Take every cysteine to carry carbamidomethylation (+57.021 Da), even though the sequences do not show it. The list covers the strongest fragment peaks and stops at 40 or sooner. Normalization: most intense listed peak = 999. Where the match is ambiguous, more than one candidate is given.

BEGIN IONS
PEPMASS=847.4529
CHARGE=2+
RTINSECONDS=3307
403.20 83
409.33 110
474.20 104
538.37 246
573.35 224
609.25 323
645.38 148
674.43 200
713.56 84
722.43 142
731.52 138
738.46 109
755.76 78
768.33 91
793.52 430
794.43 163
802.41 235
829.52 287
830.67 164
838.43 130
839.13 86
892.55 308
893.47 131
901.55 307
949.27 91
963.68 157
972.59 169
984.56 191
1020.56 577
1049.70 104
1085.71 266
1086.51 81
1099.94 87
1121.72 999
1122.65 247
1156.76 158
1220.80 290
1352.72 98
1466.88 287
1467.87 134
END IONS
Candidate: VKDMVTGAVALAEYAR - almost certain
Modified residues: none | Error: +2.6 ppm | Intensity explained: 79% | Backbone bonds with an ion: 11 of 15 | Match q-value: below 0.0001 | Neutral mass: 1692.891 Da | Order not shown by the fragments: V1-K2, D3-M4, Y14-R16
Fragment ions: 409.33 y3, 474.20 b4, 538.37 y4, 573.35 b5, 609.25 y5, 674.43 b6, 713.56 b7-H2O, 722.43 y6, 731.52 b7, 793.52 y7, 794.43 y7 isotope, 802.41 b8, 838.43 p-H2O++, 892.55 y8, 893.47 y8 isotope, 901.55 b9, 963.68 y9, 972.59 b10, 1020.56 y10, 1085.71 b11, 1121.72 y11, 1122.65 y11 isotope, 1156.76 b12, 1220.80 y12, 1466.88 y14, 1467.87 y14 isotope

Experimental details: Sampled organism(s): Cutibacterium granulosum DSM 20700. Enzyme used for proteolysis: trypsin. Measured on Orbitrap Fusion Lumos (CID). Fragments were measured at unit resolution, so match them within 0.5 m/z.